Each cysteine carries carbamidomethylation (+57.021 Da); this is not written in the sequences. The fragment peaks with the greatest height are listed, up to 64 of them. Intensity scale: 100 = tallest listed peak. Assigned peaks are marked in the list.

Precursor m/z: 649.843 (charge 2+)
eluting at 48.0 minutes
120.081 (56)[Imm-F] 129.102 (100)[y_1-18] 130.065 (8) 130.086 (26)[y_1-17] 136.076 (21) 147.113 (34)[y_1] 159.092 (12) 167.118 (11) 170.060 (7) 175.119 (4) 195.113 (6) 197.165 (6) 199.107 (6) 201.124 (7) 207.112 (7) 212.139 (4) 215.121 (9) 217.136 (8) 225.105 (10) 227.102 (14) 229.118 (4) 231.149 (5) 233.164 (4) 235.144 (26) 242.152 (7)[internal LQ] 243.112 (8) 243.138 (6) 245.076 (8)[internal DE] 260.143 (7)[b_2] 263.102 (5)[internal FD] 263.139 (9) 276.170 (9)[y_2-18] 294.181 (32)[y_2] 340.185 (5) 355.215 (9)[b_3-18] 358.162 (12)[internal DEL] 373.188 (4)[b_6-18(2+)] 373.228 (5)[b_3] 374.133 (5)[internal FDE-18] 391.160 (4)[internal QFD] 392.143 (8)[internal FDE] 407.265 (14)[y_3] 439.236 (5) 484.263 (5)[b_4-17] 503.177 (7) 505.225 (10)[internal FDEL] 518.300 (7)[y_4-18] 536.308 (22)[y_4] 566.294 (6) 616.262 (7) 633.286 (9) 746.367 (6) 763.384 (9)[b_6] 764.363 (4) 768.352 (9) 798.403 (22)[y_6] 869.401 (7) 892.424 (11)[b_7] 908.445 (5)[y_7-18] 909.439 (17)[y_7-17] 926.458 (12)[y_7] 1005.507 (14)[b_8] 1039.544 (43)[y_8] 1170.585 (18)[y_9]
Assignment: KMLQFDELFK (firm, 99%)
PTMs: none; Elemental formula: C61H95N13O16S; Species: Homo sapiens

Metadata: Sample source (organism): Homo sapiens. Spectra were acquired by HCD fragmentation.